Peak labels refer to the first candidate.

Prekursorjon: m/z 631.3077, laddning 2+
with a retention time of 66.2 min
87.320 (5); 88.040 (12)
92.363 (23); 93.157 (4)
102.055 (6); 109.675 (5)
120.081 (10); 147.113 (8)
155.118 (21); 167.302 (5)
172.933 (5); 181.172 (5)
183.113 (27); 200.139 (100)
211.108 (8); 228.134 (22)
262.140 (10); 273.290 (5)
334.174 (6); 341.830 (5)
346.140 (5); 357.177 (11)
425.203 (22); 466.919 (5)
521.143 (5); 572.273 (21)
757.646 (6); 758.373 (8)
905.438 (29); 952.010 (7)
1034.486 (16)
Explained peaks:
88.040 → D immonium
102.055 → E immonium
120.081 → F immonium
147.113 → y1
200.139 → a2
211.108 → b2-NH3
228.134 → b2
262.140 → y2
334.174 → int(FSV)
357.177 → b3
425.203 → y3
572.273 → y4
758.373 → y6
905.438 → y7
1034.486 → y8
Possible identities:
#1 NLEFSVFYDK: firm, 99%
Modified residues: none
Formula: C60H84N12O18
Mass error: -1.4 ppm
Matched intensity: 67%
Bond coverage: 7 of 9
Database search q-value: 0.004
Residues whose order the peaks leave open: N1-L2, S5-V6

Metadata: Species: Bombyx mori. Sample details: material: ancient cocoon; setting: archaeological, Bronze Age (about 2000 BCE). Protease for the digest: trypsin. MS instrument: Q Exactive | fragmentation: HCD.